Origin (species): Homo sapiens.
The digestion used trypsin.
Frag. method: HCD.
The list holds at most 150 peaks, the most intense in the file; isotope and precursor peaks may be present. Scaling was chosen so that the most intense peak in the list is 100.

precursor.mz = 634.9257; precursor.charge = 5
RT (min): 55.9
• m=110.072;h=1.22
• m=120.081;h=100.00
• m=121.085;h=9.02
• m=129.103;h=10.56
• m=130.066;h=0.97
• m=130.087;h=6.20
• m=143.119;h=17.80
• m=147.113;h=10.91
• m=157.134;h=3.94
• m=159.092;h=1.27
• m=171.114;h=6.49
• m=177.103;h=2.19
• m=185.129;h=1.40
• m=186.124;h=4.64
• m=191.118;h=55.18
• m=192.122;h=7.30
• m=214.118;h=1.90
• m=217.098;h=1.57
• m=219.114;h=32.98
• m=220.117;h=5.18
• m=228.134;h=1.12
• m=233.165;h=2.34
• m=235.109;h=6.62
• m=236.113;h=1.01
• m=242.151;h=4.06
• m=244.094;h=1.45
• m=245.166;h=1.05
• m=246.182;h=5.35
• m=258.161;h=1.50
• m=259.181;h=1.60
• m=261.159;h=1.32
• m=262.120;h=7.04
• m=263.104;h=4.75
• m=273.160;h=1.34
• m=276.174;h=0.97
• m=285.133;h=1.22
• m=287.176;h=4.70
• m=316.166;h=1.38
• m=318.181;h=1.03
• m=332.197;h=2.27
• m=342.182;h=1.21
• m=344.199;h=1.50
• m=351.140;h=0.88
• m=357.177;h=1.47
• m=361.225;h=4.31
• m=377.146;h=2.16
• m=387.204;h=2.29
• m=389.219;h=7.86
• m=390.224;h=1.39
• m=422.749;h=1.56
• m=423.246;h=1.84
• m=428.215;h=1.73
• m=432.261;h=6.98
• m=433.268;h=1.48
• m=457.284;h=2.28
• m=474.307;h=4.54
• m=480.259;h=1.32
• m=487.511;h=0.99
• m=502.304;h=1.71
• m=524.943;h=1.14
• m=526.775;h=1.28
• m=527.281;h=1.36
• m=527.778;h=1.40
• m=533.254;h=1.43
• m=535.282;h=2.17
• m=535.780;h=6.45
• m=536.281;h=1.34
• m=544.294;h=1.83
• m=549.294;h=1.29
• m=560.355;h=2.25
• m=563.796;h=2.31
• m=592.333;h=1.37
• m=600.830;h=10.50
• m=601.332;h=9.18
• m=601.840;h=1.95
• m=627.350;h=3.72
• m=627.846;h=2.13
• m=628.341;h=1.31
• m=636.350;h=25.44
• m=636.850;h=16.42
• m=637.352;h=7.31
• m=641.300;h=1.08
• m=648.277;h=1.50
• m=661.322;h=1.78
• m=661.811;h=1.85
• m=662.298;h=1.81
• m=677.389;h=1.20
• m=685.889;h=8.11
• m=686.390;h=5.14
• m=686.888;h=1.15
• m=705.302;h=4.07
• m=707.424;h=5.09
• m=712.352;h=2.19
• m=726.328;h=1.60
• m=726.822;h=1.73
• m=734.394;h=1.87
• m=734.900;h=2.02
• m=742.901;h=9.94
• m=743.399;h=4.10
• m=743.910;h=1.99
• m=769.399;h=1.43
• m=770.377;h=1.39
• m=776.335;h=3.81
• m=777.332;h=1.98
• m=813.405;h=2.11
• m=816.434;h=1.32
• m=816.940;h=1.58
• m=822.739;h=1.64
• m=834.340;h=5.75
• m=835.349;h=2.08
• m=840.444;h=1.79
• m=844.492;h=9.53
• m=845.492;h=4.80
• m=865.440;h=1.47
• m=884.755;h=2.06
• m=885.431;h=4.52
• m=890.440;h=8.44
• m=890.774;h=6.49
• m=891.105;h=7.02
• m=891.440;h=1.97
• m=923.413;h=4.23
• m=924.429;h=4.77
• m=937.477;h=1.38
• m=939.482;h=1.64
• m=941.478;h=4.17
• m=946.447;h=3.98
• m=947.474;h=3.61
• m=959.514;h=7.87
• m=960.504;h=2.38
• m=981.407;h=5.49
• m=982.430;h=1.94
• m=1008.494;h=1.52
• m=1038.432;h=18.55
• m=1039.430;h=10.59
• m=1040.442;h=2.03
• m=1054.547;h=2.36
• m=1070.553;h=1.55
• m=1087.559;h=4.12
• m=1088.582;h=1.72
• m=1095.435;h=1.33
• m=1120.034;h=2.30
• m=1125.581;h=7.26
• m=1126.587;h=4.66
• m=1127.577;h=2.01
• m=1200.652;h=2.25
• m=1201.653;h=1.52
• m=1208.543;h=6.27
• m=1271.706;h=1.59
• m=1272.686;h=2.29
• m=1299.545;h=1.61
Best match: AFIGIGFGDRGDAFDFNVALQDHFKWVK
P(correct): 0.99
Other possibilities: nothing close
Bond coverage: 18 of 27
Protein: Adaptin ear-binding coat-associated protein 2 (NECAP2, Q9NVZ3)
Location: 103-130
Species: Homo sapiens
Order not fixed by the main ion series: A1-F2, G6-A13, F14-D15
Annotation: 110.072 (Imm-H); 120.081 (Imm-F); 121.085 (Imm-F isotope); 129.103 (y1-18); 130.087 (y1-17); 143.119 (int(IG-28)); 147.113 (y1); 157.134 (int(AL-28)); 159.092 (Imm-W); 171.114 (int(IG)); 185.129 (int(AL)); 186.124 (int(NV-28)); 191.118 (a2); 192.122 (a2 isotope); 214.118 (int(NV)); 219.114 (b2); 220.117 (b2 isotope); 228.134 (int(GIG)); 233.165 (int(FI-28)); 235.109 (int(FD-28)); 236.113 (int(FD-28) isotope); 242.151 (int(LQ)); 244.094 (int(QD)); 246.182 (y2); 261.159 (int(FI)); 262.120 (int(FN)); 263.104 (int(FD)); 276.174 (int(FK)); 285.133 (int(HF)); 318.181 (int(FIG)); 332.197 (b3); 357.177 (int(LQD)); 361.225 (a4); 377.146 (int(DFN)); 389.219 (b4); 390.224 (b4 isotope); 422.749 (y6^2+); 428.215 (int(ALQD)); 432.261 (y3); 433.268 (y3 isotope); 474.307 (a5); 480.259 (y7^2+); 502.304 (b5); 535.282 (y8-18^2+); 535.780 (y8-17^2+); 536.281 (y8-17^2+ isotope); 544.294 (y8^2+); 560.355 (y4); 600.830 (y9^2+); 601.332 (y9^2+ isotope); 627.350 (y10-18^2+); 627.846 (y10-18^2+ isotope); 628.341 (y10-18^2+ 2nd isotope); 685.889 (y11^2+); 686.390 (y11^2+ isotope); 686.888 (y11^2+ 2nd isotope); 707.424 (y5); 734.394 (y12-17^2+); 734.900 (y12-17^2+ isotope); 742.901 (y12^2+); 743.399 (y12^2+ isotope); 770.377 (b15^2+); 816.434 (y13^2+); 816.940 (y13^2+ isotope); 844.492 (y6); 845.492 (y6 isotope); 865.440 (y14-17^2+); 890.440 (y23^3+); 890.774 (y23^3+ isotope); 891.105 (y23^3+ 2nd isotope); 891.440 (y23^3+ 3rd isotope); 947.474 (y15^2+); 959.514 (y7); 1070.553 (y8-17); 1087.559 (y8); 1200.652 (y9); 1201.653 (y9 isotope); 1271.706 (y10)